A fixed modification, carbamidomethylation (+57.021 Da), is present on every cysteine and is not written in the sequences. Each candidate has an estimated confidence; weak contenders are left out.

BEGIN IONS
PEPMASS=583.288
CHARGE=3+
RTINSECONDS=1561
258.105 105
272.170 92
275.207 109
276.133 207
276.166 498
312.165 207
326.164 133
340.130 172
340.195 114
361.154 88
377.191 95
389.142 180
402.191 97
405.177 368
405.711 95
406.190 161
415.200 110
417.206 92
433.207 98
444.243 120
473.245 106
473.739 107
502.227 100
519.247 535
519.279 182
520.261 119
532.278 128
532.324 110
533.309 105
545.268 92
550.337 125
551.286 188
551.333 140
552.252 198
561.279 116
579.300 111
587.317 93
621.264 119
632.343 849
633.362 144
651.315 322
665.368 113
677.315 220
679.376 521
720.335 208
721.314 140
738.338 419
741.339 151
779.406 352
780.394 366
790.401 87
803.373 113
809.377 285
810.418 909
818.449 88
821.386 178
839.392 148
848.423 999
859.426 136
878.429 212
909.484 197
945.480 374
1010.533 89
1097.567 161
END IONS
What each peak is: 275.207 y2+ | 550.337 y4+ | 679.376 y5+ | 340.195 y5++ | 810.418 y6+ | 405.711 y6++ | 909.484 y7+ | 1010.533 y8+ | 1097.567 y9+ | 276.133 b2+ | 405.177 b3+ | 552.252 b4+ | 651.315 b5+ | 326.164 b5++ | 738.338 b6+ | 839.392 b7+ | 532.324 y4-H2O+ | 533.309 y4-NH3+ | 587.317 b5-CH4SO+ | 720.335 b6-H2O+ | 721.314 b6-NH3+ | 821.386 b7-H2O+ | 377.191 a3+
Peptide: M[Oxidation]KEFVSTVMEQFKK
Confidence: high
Competing matches: none found
Elemental formula: C78H126N18O23S2
Intensity explained: 37%
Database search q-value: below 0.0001
Residues whose order the peaks leave open: M1-K2, Q11-F12

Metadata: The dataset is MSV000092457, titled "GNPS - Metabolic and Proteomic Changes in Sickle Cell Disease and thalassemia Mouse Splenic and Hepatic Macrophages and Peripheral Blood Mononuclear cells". The sample derives from Mus musculus. Sample details: material: spleen macrophages; health: beta-thalassemia; genotype: Hbbth3/+ (heterozygous beta1/beta2 globin deletion). Digestion of the proteins employed trypsin. Analysis was carried out on timsTOF Pro 2.